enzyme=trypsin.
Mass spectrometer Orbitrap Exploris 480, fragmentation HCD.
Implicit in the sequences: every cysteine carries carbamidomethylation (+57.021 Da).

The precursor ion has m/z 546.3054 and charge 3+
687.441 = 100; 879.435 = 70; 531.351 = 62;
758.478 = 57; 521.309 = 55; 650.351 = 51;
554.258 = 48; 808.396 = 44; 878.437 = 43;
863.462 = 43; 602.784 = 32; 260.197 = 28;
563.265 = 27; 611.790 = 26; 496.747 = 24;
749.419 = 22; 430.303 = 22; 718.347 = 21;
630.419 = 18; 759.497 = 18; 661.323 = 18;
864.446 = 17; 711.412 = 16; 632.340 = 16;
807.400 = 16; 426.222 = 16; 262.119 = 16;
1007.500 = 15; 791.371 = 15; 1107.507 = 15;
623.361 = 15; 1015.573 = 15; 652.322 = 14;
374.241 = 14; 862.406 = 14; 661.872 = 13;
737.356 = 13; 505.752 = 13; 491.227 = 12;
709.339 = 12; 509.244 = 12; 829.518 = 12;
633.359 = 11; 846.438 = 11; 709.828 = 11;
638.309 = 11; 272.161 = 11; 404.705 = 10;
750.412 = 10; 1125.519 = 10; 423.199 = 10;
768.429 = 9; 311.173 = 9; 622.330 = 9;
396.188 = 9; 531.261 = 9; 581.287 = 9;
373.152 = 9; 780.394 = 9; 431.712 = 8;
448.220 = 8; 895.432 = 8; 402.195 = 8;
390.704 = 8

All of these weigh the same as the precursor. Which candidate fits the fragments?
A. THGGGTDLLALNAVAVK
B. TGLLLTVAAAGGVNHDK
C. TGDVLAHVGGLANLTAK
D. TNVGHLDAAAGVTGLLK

The answer is D, TNVGHLDAAAGVTGLLK.

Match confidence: confident
Assignments: 687.441 y7, 879.435 b9, 531.351 y5, 758.478 y8, 808.396 b8, 260.197 y2, 430.303 y4, 630.419 y6, 711.412 y15 2+, 1007.500 b11, 791.371 b8-NH3, 1015.573 y11, 862.406 b9-NH3, 661.872 y14 2+, 737.356 b7, 509.244 b5, 829.518 y9, 633.359 y13 2+, 272.161 internal TGL, 404.705 b8 2+, 423.199 internal GHLD, 768.429 y16 2+, 622.330 b6, 396.188 b8-NH3 2+, 431.712 b9-NH3 2+
Probably mixed in: ELEHFKEPDPVNVEFNLK, 4+, precursor 546.78. Ions: 374.241 y3, 521.309 y4, 650.351 y5, 749.419 y6, 863.462 y7, 1125.519 b9